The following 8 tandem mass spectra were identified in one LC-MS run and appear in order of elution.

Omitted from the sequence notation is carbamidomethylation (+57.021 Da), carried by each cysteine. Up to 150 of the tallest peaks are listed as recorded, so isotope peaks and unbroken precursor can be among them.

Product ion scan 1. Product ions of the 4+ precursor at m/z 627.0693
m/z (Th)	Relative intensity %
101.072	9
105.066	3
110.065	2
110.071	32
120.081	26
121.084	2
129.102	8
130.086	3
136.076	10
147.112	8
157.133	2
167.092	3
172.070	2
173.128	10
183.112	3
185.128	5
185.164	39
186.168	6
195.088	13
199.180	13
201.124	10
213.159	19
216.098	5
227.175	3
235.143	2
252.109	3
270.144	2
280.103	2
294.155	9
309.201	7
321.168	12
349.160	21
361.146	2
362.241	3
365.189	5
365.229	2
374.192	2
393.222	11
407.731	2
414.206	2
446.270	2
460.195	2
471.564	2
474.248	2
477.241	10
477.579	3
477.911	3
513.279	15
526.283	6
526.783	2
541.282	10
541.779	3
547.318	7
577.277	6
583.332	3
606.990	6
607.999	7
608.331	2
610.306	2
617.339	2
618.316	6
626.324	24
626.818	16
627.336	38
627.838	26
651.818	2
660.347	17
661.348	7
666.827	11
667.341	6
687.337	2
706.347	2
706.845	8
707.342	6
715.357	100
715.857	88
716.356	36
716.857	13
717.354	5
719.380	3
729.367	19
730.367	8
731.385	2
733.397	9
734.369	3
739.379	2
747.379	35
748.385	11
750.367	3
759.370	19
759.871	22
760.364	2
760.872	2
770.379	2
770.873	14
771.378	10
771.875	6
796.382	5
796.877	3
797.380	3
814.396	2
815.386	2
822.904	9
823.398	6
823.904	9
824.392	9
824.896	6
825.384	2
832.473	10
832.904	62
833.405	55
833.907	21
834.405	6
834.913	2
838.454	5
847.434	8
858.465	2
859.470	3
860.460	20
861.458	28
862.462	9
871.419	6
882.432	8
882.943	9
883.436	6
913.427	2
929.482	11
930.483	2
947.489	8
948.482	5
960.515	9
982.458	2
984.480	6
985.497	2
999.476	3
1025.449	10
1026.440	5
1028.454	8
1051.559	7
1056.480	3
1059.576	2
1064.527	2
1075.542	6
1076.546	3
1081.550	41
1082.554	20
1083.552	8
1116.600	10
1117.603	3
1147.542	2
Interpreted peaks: 446.27 (y4), 547.32 (y5), 733.40 (y6), 847.43 (y7), 984.48 (y8), 1081.55 (y9), 541.28 (y9²⁺), 666.83 (y12²⁺), 715.36 (y13²⁺), 477.24 (y13³⁺), 822.90 (y15²⁺), 414.21 (b3), 513.28 (b4), 660.35 (b5), 747.38 (b6), 374.19 (b6²⁺), 860.46 (b7), 947.49 (b8), 474.25 (b8²⁺), 1075.54 (b9), 1064.53 (y9-NH3), 706.35 (y13-H2O²⁺), 706.85 (y13-NH3²⁺), 770.38 (y14-H2O²⁺), 770.87 (y14-NH3²⁺), 814.40 (y15-NH3²⁺), 729.37 (b6-H2O), 365.19 (b6-H2O²⁺), 929.48 (b8-H2O), 719.38 (a6), 626.82 (p⁴⁺), 157.13 (int. AI-CO), 167.09 (int. GH-CO), 173.13 (int. SL-CO), 183.11 (int. SL-H2O), 185.13 (int. AI), 195.09 (int. GH), 201.12 (int. SL), 216.10 (int. SQ), 252.11 (int. HN), 349.16 (int. PHN), 101.07 (imm(Q)), 110.07 (imm(H)), 120.08 (imm(F)), 121.08 (imm(F) iso1), 477.58 (y13³⁺ iso1), 477.91 (y13³⁺ iso2), 541.78 (y9²⁺ iso1), 661.35 (b5 iso1), 707.34 (y13-NH3²⁺ iso1), 715.86 (y13²⁺ iso1), 716.36 (y13²⁺ iso2), 716.86 (y13²⁺ iso3), 730.37 (b6-H2O iso1), 748.39 (b6 iso1), 771.38 (y14-NH3²⁺ iso1), 771.88 (y14-NH3²⁺ iso2), 823.40 (y15²⁺ iso1), 823.90 (y15²⁺ iso2), 861.46 (b7 iso1), 862.46 (b7 iso2), 930.48 (b8-H2O iso1), 1076.55 (b9 iso1), 1082.55 (y9 iso1), 1083.55 (y9 iso2)
Assignment: RQEVFSLSQPGGHPHNWTAISR picked at isotope +1 - 90%
Explained intensity: 55%
Backbone bonds with an ion: 14 of 21
Protein's organism: Homo sapiens
Order not shown by the fragments: R1-E3, G11-H13, A19-R22

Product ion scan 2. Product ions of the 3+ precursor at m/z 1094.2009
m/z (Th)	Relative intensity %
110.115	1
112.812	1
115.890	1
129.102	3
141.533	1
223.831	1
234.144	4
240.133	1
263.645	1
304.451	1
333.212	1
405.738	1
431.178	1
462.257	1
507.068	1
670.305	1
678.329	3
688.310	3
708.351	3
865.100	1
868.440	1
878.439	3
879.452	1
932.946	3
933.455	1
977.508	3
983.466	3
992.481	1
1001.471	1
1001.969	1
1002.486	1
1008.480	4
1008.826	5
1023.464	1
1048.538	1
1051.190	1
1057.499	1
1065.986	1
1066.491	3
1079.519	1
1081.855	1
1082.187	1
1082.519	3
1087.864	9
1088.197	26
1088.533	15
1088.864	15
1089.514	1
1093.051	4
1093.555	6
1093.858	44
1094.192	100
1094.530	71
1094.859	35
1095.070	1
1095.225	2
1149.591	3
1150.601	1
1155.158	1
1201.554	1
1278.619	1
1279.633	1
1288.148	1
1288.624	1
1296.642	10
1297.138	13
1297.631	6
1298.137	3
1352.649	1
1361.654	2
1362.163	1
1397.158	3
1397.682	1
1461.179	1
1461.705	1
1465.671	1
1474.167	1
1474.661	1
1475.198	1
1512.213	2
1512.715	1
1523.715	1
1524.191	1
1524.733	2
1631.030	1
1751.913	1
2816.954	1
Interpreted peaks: 234.14 (y2), 333.21 (y3), 462.26 (y4), 678.33 (y6), 878.44 (y8), 977.51 (y9), 1048.54 (y10), 1149.59 (y11), 1278.62 (y12), 708.35 (y13²⁺), 1079.52 (y19²⁺), 1296.64 (y23²⁺), 1461.18 (y26²⁺), 688.31 (b6), 1023.46 (b9), 868.44 (b15²⁺), 932.95 (b16²⁺), 1001.47 (b17²⁺), 1065.99 (b18²⁺), 1201.55 (b21²⁺), 1474.17 (b26²⁺), 1523.72 (b27²⁺), 129.10 (y1-H2O), 1397.68 (y13-H2O), 1288.15 (y23-NH3²⁺), 1352.65 (y24-NH3²⁺), 240.13 (b2-H2O), 670.31 (b6-H2O), 992.48 (b17-H2O²⁺), 1057.50 (b18-NH3²⁺), 1465.67 (b26-NH3²⁺), 1087.86 (p-H2O³⁺), 1088.20 (p-NH3³⁺), 1093.86 (p³⁺), 933.46 (b16²⁺ iso1), 1001.97 (b17²⁺ iso1), 1066.49 (b18²⁺ iso1), 1088.53 (p-NH3³⁺ iso1), 1088.86 (p-NH3³⁺ iso2), 1094.19 (p³⁺ iso1), 1094.53 (p³⁺ iso2), 1094.86 (p³⁺ iso3), 1150.60 (y11 iso1), 1297.14 (y23²⁺ iso1), 1297.63 (y23²⁺ iso2), 1298.14 (y23²⁺ iso3), 1474.66 (b26²⁺ iso1)
Assignment: EKTEAEPTHVNEEKLEHETAVTVSEEVSK picked at isotope +1 - 90%
Explained intensity: 87%
Backbone bonds with an ion: 15 of 28
Protein's organism: Homo sapiens
Order not shown by the fragments: E1-T3, E4-E6, P7-H9, N11-L15, T22-V23, S24-E25, S28-K29

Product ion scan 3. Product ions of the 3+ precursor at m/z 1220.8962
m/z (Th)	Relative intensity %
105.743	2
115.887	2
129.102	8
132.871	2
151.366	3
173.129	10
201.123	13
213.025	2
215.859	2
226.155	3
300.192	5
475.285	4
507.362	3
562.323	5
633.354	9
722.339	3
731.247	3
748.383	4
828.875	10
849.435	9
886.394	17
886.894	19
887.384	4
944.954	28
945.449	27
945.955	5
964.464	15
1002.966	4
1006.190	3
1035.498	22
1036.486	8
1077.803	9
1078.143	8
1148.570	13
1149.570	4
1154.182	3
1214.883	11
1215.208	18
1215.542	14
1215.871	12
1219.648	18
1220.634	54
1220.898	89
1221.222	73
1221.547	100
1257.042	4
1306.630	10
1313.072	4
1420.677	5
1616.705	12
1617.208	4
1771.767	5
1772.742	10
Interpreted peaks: 475.29 (y5), 562.32 (y6), 633.35 (y7), 748.38 (y8), 849.44 (y9), 964.46 (y10), 1035.50 (y11), 1148.57 (y12), 1306.63 (y14), 1420.68 (y15), 944.95 (y19²⁺), 201.12 (b2), 300.19 (b3), 828.88 (b15²⁺), 1771.77 (b16), 886.39 (b16²⁺), 1313.07 (b24²⁺), 129.10 (y1-H2O), 173.13 (a2), 1214.88 (p-NH3³⁺), 226.16 (int. PK), 886.89 (b16²⁺ iso1), 945.45 (y19²⁺ iso1), 945.96 (y19²⁺ iso2), 1149.57 (y12 iso1), 1215.21 (p-NH3³⁺ iso1), 1215.54 (p-NH3³⁺ iso2), 1215.87 (p-NH3³⁺ iso3)
Assignment: SLVEPKEDEKGDDVDDPENQNSALADTDASGGLTK picked at isotope +1 - 85%
Explained intensity: 42%
Backbone bonds with an ion: 14 of 34
Protein's organism: Homo sapiens
Order not shown by the fragments: S1-L2, E4-D15, P17-Q20, S22-A23, G31-K35

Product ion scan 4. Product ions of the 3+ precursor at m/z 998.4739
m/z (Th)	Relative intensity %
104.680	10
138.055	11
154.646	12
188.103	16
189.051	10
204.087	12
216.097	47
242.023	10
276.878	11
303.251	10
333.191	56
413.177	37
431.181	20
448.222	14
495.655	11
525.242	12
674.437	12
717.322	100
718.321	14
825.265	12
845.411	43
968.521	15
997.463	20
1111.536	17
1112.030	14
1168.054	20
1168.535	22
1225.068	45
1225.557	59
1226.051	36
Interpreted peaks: 333.19 (y2), 448.22 (y3), 717.32 (y6), 845.41 (y7), 1168.05 (y21²⁺), 1225.07 (y22²⁺), 216.10 (b2), 431.18 (b4), 413.18 (b4-H2O), 1168.54 (b11-H2O), 188.10 (a2), 718.32 (y6 iso1)
Assignment: NTNTINNGTQQQAQSMTTTIKPGDDWK picked at isotope +1 - 90%
Explained intensity: 59%
Backbone bonds with an ion: 8 of 26
Protein's organism: Homo sapiens
Order not shown by the fragments: N1-T2, N3-T4, N7-I20, P22-D24, W26-K27

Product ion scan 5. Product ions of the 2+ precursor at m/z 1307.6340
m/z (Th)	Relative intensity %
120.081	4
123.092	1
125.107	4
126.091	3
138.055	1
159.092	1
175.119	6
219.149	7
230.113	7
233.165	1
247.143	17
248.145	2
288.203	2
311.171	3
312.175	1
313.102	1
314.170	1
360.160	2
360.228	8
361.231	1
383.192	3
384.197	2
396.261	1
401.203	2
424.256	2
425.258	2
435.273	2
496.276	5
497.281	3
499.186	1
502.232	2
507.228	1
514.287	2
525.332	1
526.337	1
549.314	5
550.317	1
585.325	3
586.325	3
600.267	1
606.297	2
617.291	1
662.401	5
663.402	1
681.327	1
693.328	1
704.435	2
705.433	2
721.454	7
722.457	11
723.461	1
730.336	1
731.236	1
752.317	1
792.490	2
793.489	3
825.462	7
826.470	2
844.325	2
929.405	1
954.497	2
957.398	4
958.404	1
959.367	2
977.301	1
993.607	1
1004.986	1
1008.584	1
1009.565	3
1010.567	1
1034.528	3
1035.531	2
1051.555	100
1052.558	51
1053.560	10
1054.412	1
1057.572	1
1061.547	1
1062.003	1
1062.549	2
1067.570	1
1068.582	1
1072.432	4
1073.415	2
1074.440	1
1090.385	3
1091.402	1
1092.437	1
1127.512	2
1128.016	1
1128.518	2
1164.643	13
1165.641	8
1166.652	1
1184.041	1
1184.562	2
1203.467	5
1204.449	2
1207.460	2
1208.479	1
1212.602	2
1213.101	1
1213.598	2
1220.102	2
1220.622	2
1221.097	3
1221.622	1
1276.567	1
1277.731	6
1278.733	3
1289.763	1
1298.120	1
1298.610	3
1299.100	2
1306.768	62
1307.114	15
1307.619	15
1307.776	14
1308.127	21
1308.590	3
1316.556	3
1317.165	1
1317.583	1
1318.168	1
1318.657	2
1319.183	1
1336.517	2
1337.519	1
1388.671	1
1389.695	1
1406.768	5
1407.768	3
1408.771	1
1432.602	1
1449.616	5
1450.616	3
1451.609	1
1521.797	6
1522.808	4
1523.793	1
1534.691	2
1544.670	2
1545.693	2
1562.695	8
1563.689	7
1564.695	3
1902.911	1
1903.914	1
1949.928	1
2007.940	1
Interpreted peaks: 175.12 (y1), 288.20 (y2), 435.27 (y3), 549.31 (y4), 662.40 (y5), 825.46 (y6), 954.50 (y7), 1051.56 (y8), 1164.64 (y9), 1277.73 (y10), 1406.77 (y11), 1034.53 (y8-NH3), 219.15 (int. VF-CO), 247.14 (int. VF), 360.16 (int. IMD), 360.23 (int. VFI), 507.23 (int. FIMD), 617.29 (int. PEYLN), 120.08 (imm(F)), 248.15 (int. VF iso1), 361.23 (int. VFI iso1), 550.32 (y4 iso1), 663.40 (y5 iso1), 826.47 (y6 iso1), 1035.53 (y8-NH3 iso1), 1052.56 (y8 iso1), 1053.56 (y8 iso2), 1165.64 (y9 iso1), 1166.65 (y9 iso2), 1278.73 (y10 iso1), 1407.77 (y11 iso1), 1408.77 (y11 iso2)
Assignment: [+43.0058]-RVFIMDNCEELIPEYLNFIR - 90%
Explained intensity: 44%
Backbone bonds with an ion: 11 of 19
Protein's organism: Homo sapiens
Order not shown by the fragments: R1-E9

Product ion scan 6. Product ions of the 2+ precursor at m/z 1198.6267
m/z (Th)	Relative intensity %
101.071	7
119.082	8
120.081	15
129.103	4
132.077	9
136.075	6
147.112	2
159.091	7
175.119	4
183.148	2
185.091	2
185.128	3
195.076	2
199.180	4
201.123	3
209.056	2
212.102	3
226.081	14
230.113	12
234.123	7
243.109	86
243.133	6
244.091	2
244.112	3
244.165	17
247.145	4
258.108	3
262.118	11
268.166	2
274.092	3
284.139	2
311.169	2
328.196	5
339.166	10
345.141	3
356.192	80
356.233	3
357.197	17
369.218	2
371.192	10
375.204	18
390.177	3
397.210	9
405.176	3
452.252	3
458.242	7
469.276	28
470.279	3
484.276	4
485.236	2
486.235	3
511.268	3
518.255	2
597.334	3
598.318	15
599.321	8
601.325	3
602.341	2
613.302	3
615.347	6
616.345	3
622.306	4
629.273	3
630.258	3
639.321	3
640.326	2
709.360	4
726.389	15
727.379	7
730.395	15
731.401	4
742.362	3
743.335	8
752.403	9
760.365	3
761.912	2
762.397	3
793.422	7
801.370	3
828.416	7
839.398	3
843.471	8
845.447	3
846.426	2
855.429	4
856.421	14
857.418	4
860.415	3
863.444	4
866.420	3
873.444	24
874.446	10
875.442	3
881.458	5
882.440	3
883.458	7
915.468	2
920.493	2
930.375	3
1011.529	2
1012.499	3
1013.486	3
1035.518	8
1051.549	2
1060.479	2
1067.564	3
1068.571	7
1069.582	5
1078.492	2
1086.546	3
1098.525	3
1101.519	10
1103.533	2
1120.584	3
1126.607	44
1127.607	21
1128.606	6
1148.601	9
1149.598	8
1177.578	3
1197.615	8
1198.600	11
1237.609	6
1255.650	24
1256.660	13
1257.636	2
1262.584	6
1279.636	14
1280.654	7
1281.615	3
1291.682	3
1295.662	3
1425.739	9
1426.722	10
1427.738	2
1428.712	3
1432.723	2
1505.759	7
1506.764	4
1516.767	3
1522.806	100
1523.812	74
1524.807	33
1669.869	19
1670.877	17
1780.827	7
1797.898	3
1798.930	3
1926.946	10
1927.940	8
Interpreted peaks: 147.11 (y1), 244.17 (y2), 375.20 (y3), 730.40 (y6), 843.47 (y7), 1126.61 (y9), 1255.65 (y10), 1425.74 (y12), 1522.81 (y13), 761.91 (y13²⁺), 1669.87 (y14), 243.11 (b2), 356.19 (b3), 469.28 (b4), 598.32 (b5), 873.44 (b7), 129.10 (y1-H2O), 357.20 (y3-H2O), 470.28 (y4-H2O), 1011.53 (y17-H2O²⁺), 1068.57 (y18-NH3²⁺), 226.08 (b2-NH3), 339.17 (b3-NH3), 452.25 (b4-NH3), 855.43 (b7-H2O), 856.42 (b7-NH3), 328.20 (a3), 845.45 (a7), 230.11 (int. EQ-CO), 243.13 (int. IE), 258.11 (int. EQ), 268.17 (int. PGI), 284.14 (int. PW), 371.19 (int. IEQ), 397.21 (int. PGIE), 405.18 (int. EQF), 484.28 (int. QLIE), 511.27 (int. PWLN), 639.32 (int. PWLNQ), 752.40 (int. PWLNQI), 101.07 (imm(Q)), 120.08 (imm(F)), 159.09 (imm(W)), 244.11 (b2 iso1), 599.32 (b5 iso1), 640.33 (int. PWLNQ iso1), 731.40 (y6 iso1), 857.42 (b7-NH3 iso1), 874.45 (b7 iso1), 875.44 (b7 iso2), 1127.61 (y9 iso1), 1128.61 (y9 iso2), 1256.66 (y10 iso1), 1523.81 (y13 iso1), 1524.81 (y13 iso2), 1670.88 (y14 iso1)
Assignment: NQLIEQFPGIEPWLNQIMPK picked at isotope +1 - 90%
Explained intensity: 67%
Backbone bonds with an ion: 14 of 19
Protein's organism: Homo sapiens
Order not shown by the fragments: N1-Q2, G9-I10, P12-W13, N15-I17

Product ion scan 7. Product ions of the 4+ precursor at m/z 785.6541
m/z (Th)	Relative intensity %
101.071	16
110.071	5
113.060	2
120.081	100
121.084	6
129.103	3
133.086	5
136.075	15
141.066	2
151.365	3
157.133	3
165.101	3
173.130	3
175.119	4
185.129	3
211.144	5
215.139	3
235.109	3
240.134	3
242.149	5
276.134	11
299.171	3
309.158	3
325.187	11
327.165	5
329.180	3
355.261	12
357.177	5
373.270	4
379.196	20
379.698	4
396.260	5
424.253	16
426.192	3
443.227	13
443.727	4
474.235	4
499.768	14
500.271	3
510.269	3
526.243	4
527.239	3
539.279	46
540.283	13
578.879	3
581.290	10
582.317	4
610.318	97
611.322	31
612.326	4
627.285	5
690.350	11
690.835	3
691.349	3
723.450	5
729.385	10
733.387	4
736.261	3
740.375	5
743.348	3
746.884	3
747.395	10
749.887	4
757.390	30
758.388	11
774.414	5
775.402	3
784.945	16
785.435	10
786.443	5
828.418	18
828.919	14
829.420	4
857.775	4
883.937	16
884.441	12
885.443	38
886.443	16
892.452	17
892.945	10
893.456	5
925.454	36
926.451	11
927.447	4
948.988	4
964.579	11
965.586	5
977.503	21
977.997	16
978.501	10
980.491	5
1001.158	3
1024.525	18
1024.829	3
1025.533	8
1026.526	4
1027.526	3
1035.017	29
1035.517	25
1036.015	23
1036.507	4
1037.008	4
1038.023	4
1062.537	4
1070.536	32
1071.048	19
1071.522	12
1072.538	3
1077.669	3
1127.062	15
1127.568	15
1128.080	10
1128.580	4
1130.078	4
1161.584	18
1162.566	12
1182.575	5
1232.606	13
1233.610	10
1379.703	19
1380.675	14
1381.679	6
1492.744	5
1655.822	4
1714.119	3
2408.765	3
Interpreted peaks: 175.12 (y1), 526.24 (y4), 627.29 (y5), 740.38 (y6), 925.45 (y8), 1024.53 (y9), 1161.58 (y10), 581.29 (y10²⁺), 1232.61 (y11), 1379.70 (y12), 690.35 (y12²⁺), 1492.74 (y13), 746.88 (y13²⁺), 1655.82 (y14), 828.42 (y14²⁺), 892.45 (y15²⁺), 948.99 (y16²⁺), 977.50 (y17²⁺), 1035.02 (y18²⁺), 1070.54 (y19²⁺), 1127.06 (y20²⁺), 327.17 (b3), 883.94 (y15-NH3²⁺), 1182.58 (y21-NH3²⁺), 309.16 (b3-H2O), 185.13 (a2), 299.17 (a3), 215.14 (int. LT), 242.15 (int. QL), 276.13 (int. FQ), 357.18 (int. LADG), 101.07 (imm(Q)), 110.07 (imm(H)), 120.08 (imm(F)), 136.08 (imm(Y)), 121.08 (imm(F) iso1), 828.92 (y14²⁺ iso1), 829.42 (y14²⁺ iso2), 884.44 (y15-NH3²⁺ iso1), 926.45 (y8 iso1), 927.45 (y8 iso2), 978.00 (y17²⁺ iso1), 978.50 (y17²⁺ iso2), 1025.53 (y9 iso1), 1035.52 (y18²⁺ iso1), 1036.02 (y18²⁺ iso2), 1127.57 (y20²⁺ iso1), 1233.61 (y11 iso1)
Assignment: [+42.0106]-LGNVDAFQLADGLQYIFAHVGQLTGMYR - 90%
Explained intensity: 48%
Backbone bonds with an ion: 18 of 27
Protein's organism: Homo sapiens
Order not shown by the fragments: L1-N3, V4-Q8, G21-Q22, G25-Y27

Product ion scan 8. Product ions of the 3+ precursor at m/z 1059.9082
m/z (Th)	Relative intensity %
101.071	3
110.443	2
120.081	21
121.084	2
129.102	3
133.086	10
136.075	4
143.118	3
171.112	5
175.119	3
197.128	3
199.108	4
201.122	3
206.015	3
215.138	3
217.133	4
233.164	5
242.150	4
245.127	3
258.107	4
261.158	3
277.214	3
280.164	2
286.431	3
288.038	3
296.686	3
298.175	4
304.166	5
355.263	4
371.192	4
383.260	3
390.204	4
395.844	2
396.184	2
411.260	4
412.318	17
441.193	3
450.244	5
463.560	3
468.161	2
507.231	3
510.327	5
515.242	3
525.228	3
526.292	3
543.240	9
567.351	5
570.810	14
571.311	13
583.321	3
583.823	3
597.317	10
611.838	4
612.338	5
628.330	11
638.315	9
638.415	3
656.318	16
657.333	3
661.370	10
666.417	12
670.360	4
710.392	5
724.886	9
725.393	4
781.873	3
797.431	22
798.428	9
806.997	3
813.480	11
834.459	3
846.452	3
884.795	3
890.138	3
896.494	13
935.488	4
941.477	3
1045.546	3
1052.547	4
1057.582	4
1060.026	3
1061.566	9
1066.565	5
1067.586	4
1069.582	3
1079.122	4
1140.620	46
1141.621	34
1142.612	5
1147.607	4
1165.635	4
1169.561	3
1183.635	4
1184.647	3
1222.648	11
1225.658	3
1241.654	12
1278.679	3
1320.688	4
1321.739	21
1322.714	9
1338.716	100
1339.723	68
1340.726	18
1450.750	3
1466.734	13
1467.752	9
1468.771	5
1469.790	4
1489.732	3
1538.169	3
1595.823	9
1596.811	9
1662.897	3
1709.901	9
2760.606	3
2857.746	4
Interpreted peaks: 175.12 (y1), 450.24 (y3), 597.32 (y4), 710.39 (y5), 797.43 (y6), 896.49 (y7), 1140.62 (y9), 570.81 (y9²⁺), 1241.65 (y10), 1338.72 (y11), 1595.82 (y13), 171.11 (b2), 543.24 (b6), 656.32 (b7), 1066.57 (b11), 1165.64 (b12), 1222.65 (b13), 1321.74 (b14), 612.34 (y10-H2O²⁺), 1320.69 (y11-H2O), 724.89 (y12-H2O²⁺), 846.45 (y14-NH3²⁺), 525.23 (b6-H2O), 638.32 (b7-H2O), 935.49 (b10-H2O), 143.12 (a2), 515.24 (a6), 628.33 (a7), 199.11 (int. PT), 201.12 (int. TV), 217.13 (int. PF-CO), 233.16 (int. FI-CO), 245.13 (int. PF), 258.11 (int. EQ), 261.16 (int. FI), 280.16 (int. PTV-H2O), 298.18 (int. PTV), 304.17 (int. GVF), 371.19 (int. IEQ), 390.20 (int. FIE), 411.26 (int. LPTV), 510.33 (int. PTVLV), 567.35 (int. PTVLVG), 101.07 (imm(Q)), 120.08 (imm(F)), 121.08 (imm(F) iso1), 571.31 (y9²⁺ iso1), 725.39 (y12-H2O²⁺ iso1), 798.43 (y6 iso1), 1141.62 (y9 iso1), 1339.72 (y11 iso1), 1340.73 (y11 iso2)
Assignment: GIGDEALPTVLVGVFIEQPTPFVSLFFQR picked at isotope +1 - 90%
Explained intensity: 67%
Backbone bonds with an ion: 17 of 28
Protein's organism: Homo sapiens
Order not shown by the fragments: G1-I2, G3-A6, P8-L11, F15-I16, E17-Q18, P21-F22, F27-Q28

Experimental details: Source species: Homo sapiens. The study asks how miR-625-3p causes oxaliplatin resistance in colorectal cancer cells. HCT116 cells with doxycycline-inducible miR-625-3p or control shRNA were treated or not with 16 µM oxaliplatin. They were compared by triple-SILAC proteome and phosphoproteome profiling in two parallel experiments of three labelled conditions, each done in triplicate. Conditions of this sample: strain: HCT116; material: cells; medium: SILAC RPMI 1640 with dialysed fetal bovine serum; method: triple SILAC, Q Exactive DDA Top12 proteome. Enzymatic digestion was performed using trypsin. Which fragmentation method? HCD.